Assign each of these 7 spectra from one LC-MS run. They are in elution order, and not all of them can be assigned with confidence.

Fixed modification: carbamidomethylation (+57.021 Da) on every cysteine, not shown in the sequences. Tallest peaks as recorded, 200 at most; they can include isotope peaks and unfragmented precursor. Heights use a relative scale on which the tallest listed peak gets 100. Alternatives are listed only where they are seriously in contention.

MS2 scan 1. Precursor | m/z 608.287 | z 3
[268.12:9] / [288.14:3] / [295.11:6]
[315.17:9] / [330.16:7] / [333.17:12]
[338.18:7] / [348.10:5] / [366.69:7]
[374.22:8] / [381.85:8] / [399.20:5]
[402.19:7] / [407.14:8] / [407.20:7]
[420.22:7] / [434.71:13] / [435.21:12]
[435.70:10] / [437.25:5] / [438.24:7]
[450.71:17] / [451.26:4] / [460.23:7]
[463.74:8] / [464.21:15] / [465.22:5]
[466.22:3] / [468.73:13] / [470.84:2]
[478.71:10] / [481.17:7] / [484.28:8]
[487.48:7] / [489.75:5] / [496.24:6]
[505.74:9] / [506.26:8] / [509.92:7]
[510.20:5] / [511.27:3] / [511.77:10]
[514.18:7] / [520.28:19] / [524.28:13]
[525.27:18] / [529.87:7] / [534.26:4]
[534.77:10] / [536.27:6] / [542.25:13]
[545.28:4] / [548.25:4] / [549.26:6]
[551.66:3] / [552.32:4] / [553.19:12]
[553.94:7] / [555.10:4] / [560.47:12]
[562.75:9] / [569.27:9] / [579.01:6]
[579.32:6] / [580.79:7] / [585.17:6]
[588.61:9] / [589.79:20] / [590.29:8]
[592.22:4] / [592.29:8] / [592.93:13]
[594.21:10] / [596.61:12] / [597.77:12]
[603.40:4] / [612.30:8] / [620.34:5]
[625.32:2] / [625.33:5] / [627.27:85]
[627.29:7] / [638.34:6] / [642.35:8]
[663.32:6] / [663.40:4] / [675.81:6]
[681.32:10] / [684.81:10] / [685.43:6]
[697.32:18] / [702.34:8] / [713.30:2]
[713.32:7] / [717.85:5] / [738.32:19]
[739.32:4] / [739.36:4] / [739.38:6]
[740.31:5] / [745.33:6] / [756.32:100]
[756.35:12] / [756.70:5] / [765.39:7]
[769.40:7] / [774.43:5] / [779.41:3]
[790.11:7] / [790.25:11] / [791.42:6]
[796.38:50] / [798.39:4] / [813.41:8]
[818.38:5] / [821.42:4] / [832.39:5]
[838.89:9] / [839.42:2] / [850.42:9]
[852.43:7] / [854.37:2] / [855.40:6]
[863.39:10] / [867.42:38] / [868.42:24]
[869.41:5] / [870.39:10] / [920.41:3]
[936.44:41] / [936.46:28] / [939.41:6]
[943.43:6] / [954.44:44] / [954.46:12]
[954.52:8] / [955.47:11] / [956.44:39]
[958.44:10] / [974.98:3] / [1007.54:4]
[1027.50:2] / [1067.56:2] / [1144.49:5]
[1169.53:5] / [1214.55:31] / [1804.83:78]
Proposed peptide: no confident match
Neutral mass: 1821.839 Da

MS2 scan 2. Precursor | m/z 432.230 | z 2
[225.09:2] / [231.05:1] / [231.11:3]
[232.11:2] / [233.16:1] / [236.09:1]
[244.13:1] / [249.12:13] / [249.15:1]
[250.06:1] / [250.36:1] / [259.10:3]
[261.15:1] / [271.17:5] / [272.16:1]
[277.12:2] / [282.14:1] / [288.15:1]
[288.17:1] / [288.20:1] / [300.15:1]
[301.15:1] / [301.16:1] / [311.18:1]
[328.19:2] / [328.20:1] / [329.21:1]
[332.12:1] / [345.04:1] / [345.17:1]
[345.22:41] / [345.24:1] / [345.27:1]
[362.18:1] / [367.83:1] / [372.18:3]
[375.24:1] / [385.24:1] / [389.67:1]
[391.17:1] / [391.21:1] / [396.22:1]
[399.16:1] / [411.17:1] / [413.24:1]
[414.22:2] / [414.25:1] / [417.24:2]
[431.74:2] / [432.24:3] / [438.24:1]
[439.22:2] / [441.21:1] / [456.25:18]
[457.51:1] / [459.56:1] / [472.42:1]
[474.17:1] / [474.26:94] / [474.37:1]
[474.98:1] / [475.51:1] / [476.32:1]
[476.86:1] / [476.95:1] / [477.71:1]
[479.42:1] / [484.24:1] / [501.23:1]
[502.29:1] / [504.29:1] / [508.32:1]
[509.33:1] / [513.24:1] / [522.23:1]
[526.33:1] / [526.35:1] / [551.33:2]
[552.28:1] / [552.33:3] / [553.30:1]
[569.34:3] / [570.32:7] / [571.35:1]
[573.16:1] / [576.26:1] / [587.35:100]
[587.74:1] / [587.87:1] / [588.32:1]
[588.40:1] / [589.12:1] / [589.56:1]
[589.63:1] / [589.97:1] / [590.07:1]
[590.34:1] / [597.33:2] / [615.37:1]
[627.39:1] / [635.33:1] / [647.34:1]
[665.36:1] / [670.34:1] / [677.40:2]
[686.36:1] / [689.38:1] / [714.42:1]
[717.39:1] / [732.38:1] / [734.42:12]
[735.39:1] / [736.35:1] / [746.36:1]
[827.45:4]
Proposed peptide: EFLEGLR [0.85]
Matched intensity: 78%; Neutral mass: 862.445 Da; Order not shown by the fragments: L6-R7
Peak assignments: 288.20 (y2); 345.22 (y3); 474.26 (y4); 587.35 (y5); 734.42 (y6); 277.12 (b2); 576.26 (b5); 271.17 (y2-NH3); 328.19 (y3-NH3); 456.25 (y4-H2O); 570.32 (y5-NH3); 717.39 (y6-NH3); 259.10 (b2-H2O); 372.18 (b3-H2O); 501.23 (b4-H2O); 249.12 (a2); 282.14 (int(LEG-H2O)); 300.15 (int(LEG)); 413.24 (int(LEGL)); 301.16 (int(LEG) isotope)

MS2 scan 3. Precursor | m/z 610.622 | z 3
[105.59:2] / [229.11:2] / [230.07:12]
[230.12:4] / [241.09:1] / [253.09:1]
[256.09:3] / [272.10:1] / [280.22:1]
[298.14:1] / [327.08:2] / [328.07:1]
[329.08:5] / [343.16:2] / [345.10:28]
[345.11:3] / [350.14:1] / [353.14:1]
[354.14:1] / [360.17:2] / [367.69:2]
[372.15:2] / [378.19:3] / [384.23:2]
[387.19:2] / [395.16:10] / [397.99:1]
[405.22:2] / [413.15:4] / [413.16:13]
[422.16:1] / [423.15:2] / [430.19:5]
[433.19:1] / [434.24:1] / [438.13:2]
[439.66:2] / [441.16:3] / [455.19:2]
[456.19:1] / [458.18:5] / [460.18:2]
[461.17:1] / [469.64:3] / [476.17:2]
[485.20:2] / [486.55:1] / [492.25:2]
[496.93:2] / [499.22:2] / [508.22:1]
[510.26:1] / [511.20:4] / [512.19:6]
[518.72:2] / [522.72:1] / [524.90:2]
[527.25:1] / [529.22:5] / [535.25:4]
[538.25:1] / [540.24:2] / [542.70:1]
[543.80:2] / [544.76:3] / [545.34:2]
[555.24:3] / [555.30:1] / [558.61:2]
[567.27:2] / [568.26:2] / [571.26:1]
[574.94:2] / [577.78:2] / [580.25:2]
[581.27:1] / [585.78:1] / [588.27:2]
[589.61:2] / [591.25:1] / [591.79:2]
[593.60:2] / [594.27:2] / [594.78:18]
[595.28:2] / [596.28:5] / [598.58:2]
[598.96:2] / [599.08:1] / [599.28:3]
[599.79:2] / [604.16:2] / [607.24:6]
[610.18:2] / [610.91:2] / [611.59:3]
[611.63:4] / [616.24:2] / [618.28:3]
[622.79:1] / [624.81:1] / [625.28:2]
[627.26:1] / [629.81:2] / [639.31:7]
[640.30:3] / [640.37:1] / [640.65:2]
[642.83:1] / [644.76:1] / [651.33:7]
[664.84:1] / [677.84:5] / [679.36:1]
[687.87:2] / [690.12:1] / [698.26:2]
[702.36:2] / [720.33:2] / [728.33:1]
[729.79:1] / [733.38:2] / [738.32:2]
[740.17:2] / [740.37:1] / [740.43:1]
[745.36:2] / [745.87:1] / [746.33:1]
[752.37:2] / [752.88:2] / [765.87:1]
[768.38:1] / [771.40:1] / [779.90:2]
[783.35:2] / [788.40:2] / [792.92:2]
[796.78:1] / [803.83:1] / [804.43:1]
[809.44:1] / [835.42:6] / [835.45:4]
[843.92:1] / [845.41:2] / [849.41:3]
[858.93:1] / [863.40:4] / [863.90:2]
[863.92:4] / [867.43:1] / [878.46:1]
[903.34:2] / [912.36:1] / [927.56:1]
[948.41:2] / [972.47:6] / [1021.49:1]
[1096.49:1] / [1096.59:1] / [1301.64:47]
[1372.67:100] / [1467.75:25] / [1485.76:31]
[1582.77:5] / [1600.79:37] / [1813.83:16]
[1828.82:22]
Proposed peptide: DNDLALTDHTPGFGSAAK [0.85]
Matched intensity: 55%; Neutral mass: 1828.844 Da; Order not shown by the fragments: D1-N2, T7-D8, P11-K18
Peak assignments: 367.69 (y8++); 835.42 (y9); 972.47 (y10); 594.78 (y12++); 1301.64 (y13); 651.33 (y13++); 1372.67 (y14); 1485.76 (y15); 1600.79 (y16); 230.07 (b2); 345.10 (b3); 458.18 (b4); 529.22 (b5); 1096.49 (b10); 535.25 (y11-H2O++); 585.78 (y12-H2O++); 677.84 (y14-H2O++); 1467.75 (y15-H2O); 1582.77 (y16-H2O); 849.41 (y17-NH3++); 327.08 (b3-H2O); 328.07 (b3-NH3); 441.16 (b4-NH3); 511.20 (b5-H2O); 512.19 (b5-NH3); 625.28 (b6-NH3); 540.24 (b10-NH3++); 588.27 (b11-H2O++); 430.19 (a4); 253.09 (int(DH)); 343.16 (int(NDL)); 354.14 (int(TDH)); 455.19 (int(TDHT)); 595.28 (y12++ isotope)

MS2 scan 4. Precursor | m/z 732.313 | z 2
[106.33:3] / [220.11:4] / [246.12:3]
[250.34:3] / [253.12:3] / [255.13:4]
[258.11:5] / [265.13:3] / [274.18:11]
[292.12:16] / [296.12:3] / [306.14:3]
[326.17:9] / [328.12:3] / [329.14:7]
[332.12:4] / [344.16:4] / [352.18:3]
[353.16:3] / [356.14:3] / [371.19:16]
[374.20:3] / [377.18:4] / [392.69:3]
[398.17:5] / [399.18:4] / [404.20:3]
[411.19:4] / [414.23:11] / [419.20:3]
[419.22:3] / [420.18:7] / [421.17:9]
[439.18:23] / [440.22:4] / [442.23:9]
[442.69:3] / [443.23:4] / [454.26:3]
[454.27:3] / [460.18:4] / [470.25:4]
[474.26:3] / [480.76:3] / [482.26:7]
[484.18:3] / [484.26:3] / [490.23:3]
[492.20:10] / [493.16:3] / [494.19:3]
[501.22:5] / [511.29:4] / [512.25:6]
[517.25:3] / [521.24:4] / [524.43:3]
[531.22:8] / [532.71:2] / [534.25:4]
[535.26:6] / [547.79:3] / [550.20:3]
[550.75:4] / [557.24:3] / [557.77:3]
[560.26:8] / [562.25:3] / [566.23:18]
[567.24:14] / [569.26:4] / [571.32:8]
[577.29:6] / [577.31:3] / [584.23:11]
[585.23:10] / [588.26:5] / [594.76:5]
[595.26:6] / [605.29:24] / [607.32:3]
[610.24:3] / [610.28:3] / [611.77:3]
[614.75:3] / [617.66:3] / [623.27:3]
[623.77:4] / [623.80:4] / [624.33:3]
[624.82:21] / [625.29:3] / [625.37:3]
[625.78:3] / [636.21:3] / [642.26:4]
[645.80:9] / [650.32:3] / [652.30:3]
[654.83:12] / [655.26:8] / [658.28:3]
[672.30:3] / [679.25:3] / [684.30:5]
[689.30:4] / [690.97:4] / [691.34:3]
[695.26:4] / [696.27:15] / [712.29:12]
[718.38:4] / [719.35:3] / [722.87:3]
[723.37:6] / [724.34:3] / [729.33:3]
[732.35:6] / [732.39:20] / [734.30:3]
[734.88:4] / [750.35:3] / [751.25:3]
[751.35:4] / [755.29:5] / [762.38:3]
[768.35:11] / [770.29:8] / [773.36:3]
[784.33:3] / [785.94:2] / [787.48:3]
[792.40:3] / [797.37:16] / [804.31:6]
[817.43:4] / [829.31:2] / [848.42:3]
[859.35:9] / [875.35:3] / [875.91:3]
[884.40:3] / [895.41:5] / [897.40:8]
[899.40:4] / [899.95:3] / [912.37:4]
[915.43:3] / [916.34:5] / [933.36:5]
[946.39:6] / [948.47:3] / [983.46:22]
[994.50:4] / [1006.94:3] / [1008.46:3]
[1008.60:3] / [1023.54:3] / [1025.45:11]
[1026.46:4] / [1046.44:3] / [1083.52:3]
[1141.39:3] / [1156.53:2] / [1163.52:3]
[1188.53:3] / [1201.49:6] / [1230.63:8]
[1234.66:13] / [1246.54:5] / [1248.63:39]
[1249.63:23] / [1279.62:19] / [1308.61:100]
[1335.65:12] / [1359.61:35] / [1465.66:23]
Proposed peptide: no reliable match
Neutral mass: 1462.611 Da

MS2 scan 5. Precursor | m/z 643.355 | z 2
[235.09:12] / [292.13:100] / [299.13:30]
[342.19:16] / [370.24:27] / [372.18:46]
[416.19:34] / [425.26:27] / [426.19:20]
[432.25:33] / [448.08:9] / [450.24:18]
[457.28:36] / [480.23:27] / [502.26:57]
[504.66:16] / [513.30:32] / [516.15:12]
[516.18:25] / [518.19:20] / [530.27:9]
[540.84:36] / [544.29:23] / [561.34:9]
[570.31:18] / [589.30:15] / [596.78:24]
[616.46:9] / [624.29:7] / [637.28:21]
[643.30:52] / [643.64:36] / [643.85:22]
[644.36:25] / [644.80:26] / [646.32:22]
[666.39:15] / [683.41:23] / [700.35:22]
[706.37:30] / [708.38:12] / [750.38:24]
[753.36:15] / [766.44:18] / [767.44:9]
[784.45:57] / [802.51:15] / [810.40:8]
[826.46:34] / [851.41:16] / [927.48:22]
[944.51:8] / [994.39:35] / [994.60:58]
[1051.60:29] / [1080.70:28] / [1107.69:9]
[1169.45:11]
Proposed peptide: KAIEAGLTPILC [0.75]
Neutral mass: 1284.695 Da
Peak assignments: 292.13 (y2); 502.26 (y4); 513.30 (b5); 570.31 (b6); 683.41 (b7); 784.45 (b8); 994.60 (b10); 1107.69 (b11); 826.46 (y8-H2O); 666.39 (b7-NH3); 766.44 (b8-H2O); 432.25 (b9-H2O++); 767.44 (b8-H2O isotope)

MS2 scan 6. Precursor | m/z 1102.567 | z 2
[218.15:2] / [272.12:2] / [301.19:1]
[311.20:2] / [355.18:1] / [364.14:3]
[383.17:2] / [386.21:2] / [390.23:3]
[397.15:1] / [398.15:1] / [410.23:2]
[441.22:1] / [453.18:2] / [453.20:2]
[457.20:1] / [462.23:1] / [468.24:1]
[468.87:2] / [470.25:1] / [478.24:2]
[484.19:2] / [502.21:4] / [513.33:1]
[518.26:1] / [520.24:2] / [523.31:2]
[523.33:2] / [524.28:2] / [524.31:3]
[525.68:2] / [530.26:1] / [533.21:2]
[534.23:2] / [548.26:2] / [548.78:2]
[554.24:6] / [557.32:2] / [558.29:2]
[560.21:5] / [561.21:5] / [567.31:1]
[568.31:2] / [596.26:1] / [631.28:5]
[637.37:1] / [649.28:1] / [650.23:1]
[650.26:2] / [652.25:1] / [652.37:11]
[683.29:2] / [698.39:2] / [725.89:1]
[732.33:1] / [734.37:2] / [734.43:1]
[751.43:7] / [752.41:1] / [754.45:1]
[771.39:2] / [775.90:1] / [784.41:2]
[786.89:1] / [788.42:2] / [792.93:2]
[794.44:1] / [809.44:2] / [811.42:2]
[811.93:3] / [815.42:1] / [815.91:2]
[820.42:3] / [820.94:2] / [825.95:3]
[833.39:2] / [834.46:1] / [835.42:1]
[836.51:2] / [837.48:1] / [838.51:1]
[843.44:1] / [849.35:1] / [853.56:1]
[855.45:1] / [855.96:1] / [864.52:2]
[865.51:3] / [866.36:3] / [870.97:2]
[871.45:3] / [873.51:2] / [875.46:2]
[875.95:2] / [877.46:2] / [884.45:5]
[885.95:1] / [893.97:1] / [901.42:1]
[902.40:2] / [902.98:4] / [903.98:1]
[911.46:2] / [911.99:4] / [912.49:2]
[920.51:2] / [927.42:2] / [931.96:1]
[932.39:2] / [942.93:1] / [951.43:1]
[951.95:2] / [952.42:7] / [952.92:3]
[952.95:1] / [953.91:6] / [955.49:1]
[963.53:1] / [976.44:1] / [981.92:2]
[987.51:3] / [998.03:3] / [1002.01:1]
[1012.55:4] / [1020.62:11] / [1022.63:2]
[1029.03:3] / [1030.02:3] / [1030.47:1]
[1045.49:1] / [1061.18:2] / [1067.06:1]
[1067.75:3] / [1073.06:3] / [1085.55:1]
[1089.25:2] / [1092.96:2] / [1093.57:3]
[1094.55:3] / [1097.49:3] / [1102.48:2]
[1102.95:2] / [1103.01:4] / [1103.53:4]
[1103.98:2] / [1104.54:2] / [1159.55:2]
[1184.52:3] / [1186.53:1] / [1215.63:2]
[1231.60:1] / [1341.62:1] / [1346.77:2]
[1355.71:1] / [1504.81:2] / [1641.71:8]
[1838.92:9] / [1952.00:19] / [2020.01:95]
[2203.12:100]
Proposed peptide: AIPQLEVIRPADAFETAEAY [0.99]
Matched intensity: 33%; Neutral mass: 2203.119 Da; Order not shown by the fragments: P3-L5, P10-F14, A19-Y20
Peak assignments: 453.20 (y4); 554.24 (y5); 683.29 (y6); 1184.52 (y11); 2020.01 (y18); 1067.06 (y19++); 523.33 (b5); 652.37 (b6); 751.43 (b7); 864.52 (b8); 1020.62 (b9); 825.95 (b15++); 911.99 (b17++); 1952.00 (b18); 1002.01 (y18-NH3++); 1504.81 (b14-NH3); 752.41 (b14-H2O++); 902.98 (b17-H2O++); 1093.57 (precursor-H2O++); 468.24 (int(PQLE)); 567.31 (int(PQLEV)); 631.28 (int(PADAFE)); 912.49 (b17++ isotope)

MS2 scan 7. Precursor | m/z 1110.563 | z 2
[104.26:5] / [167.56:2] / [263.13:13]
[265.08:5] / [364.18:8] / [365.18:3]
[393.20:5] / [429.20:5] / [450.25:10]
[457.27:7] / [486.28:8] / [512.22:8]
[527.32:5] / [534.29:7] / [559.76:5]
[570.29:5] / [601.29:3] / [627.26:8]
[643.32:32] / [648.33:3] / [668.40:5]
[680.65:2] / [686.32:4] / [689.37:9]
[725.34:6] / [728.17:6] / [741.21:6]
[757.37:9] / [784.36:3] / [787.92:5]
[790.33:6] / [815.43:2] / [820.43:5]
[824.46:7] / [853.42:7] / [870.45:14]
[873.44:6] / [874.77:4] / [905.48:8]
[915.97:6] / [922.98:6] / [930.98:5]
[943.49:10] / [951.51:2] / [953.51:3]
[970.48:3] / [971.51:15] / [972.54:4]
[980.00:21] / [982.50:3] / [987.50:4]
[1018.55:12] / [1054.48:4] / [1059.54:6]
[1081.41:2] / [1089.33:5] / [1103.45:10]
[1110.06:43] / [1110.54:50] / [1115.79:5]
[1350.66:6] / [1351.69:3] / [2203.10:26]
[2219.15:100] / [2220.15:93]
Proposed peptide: TLADLENICATLKENGITPF [0.90]
Matched intensity: 18%; Neutral mass: 2219.111 Da; Order not shown by the fragments: T1-E6, C9-T11, K13-E14, G16-I17, P19-F20
Peak assignments: 263.13 (y2); 364.18 (y3); 534.29 (y5); 648.33 (y6); 905.48 (y8); 1018.55 (y9); 1350.66 (y12); 643.32 (b6); 757.37 (b7); 870.45 (b8); 853.42 (b8-NH3); 970.48 (b18-H2O++); 429.20 (int(ADLE))

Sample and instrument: Protease: trypsin.